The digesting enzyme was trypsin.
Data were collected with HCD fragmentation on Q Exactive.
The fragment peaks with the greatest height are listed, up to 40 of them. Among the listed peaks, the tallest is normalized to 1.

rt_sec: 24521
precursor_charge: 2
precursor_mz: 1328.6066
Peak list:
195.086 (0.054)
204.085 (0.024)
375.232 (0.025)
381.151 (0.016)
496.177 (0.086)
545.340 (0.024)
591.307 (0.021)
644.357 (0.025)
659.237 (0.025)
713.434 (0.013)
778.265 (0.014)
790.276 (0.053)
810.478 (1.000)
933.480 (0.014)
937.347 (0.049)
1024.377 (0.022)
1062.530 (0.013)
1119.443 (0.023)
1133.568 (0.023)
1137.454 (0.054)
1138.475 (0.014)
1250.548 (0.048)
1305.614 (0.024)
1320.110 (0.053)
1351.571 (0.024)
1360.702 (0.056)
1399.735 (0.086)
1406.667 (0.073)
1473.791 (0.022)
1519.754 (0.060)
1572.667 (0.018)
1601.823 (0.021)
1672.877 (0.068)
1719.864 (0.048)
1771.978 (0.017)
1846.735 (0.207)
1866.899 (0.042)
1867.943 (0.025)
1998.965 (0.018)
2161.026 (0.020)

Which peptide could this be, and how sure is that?
HGGEDYMFSLLTGYC(+57.02)DPPAGITVR
Confidence in the match: secure

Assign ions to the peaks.
195.086 b2
375.232 y3
381.151 b4
496.177 b5
545.340 y5
659.237 b6
713.434 y7
790.276 b7
810.478 y8
937.347 b8
1024.377 b9
1119.443 b10-H2O
1137.454 b10
1250.548 b11
1305.614 y12
1320.110 prec-NH3++
1351.571 b12
1406.667 y13
1519.754 y14
1719.864 y16
1846.735 b16
2161.026 y19

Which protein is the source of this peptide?
Cytochrome c1, heme protein, mitochondrial (TRIADDRAFT_37081, B3RJF4, Trichoplax adhaerens), residues 126 to 149.

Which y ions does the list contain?
y3, y5, y7, y8, y12, y13, y14, y16 and y19.

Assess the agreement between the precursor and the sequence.
The theoretical m/z is 1328.6122, which gives an error of -4.2 ppm.

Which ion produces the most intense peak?
You are looking at y8 at m/z 810.478, which corresponds to the last 8 residues (PPAGITVR), charge 1+.